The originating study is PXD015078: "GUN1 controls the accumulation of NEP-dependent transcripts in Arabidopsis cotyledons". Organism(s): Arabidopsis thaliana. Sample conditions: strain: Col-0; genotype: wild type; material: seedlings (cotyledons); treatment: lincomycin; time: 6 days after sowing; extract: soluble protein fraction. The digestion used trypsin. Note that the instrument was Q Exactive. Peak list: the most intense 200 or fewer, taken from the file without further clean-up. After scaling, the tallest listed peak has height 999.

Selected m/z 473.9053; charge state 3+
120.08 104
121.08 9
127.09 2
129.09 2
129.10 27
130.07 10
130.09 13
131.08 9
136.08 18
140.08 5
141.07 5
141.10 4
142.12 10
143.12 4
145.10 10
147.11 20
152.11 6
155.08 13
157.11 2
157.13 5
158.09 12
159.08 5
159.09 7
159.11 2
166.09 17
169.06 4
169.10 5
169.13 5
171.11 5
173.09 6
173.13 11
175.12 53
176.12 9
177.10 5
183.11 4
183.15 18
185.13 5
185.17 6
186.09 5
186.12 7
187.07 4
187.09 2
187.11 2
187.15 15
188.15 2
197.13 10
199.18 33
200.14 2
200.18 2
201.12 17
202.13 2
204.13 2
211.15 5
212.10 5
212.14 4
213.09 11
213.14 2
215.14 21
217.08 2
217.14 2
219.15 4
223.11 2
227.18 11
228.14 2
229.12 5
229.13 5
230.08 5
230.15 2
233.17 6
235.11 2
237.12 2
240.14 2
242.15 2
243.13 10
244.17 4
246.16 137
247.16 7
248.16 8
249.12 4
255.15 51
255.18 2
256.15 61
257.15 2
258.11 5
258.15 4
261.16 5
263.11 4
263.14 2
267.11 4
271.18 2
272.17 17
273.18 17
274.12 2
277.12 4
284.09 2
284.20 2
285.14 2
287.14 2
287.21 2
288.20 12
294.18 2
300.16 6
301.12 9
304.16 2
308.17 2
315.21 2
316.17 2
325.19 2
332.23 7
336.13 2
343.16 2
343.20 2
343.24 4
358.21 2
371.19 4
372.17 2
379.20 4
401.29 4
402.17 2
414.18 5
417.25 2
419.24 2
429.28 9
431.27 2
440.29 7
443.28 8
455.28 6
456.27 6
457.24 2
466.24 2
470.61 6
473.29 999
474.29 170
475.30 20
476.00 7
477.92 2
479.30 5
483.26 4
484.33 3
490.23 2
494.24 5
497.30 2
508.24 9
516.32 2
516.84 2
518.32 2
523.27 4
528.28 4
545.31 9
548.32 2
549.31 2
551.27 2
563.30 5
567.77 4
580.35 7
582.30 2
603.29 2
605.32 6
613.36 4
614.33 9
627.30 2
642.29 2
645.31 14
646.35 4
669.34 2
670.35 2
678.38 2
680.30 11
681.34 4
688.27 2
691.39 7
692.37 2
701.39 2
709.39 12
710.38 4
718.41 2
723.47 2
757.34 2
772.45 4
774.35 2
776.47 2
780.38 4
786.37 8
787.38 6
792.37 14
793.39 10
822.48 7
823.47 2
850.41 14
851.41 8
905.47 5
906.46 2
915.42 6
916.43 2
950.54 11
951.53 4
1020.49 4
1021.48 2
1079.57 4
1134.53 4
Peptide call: LTANDLFHEMTK
Posterior probability: 99%
Modified residues: none | Formula: C62H98N16O20S | Calculated mass: 1418.6864 Da | Matched intensity: 11% | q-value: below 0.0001 | Neutral mass: 1418.694 Da
Explained peaks: 147.11 y1 | 248.16 y2 | 379.20 y3 | 508.24 y4 | 645.31 y5 | 792.37 y6 | 905.47 y7 | 1020.49 y8 | 1134.53 y9 | 567.77 y9++ | 603.29 y10++ | 215.14 b2 | 129.10 y1-H2O | 130.09 y1-NH3 | 230.15 y2-H2O | 490.23 y4-H2O | 627.30 y5-H2O | 197.13 b2-H2O | 187.15 a2 | 120.08 imm(F) | 121.08 imm(F) M+1 | 188.15 a2 M+1